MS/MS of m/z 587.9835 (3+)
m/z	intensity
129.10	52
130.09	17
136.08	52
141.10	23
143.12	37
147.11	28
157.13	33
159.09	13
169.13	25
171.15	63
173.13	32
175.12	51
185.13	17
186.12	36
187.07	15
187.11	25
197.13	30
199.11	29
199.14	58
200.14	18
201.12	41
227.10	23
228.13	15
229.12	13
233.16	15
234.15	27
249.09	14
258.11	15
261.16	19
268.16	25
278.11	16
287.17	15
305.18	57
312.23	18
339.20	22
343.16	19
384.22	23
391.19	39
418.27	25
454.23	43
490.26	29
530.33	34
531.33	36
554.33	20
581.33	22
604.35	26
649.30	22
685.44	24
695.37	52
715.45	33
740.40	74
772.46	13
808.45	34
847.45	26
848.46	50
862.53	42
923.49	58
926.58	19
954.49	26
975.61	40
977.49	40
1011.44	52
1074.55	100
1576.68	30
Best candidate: [Carbamidomethyl]-KTPVAADVDLNYIASK
Confidence in the match: 0.70
Next best: K[Carbamidomethyl]TPVAADVDLNYIASK, probability 0.15
Same sequence; the site is what is uncertain.
From protein: Cell division control protein 48 (BJF96_g9658, A0A2J8CQ02)
Location: 679-694
Species: Verticillium dahliae
Observed mass: 1760.929 Da
Matched peaks for the leading candidate: 129.10: y1-H2O | 130.09: y1-NH3 | 136.08: immonium Y | 147.11: y1 | 186.12: b1 | 201.12: y4-NH3++ | 234.15: y2 | 258.11: internal AAD | 268.16: internal PVA | 287.17: b2 | 305.18: y3 | 339.20: internal PVAA | 343.16: internal DLN | 384.22: b3 | 391.19: internal LNY | 418.27: y4 | 454.23: internal PVAAD | 554.33: b5 | 581.33: y5 | 695.37: y6 | 740.40: b7 | 808.45: y7 | 923.49: y8 | 954.49: b9

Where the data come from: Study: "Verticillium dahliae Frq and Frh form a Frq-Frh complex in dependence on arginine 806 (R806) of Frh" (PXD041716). Biological source: Verticillium dahliae JR2. Sample conditions: strain: JR2; material: mycelium; medium: simulated xylem medium; time: 2 days; extract: GFP pull-down eluate. enzyme=trypsin. What were the spectra measured on? Q Exactive HF. The software merged each recognised isotope cluster into one peak at charge 1.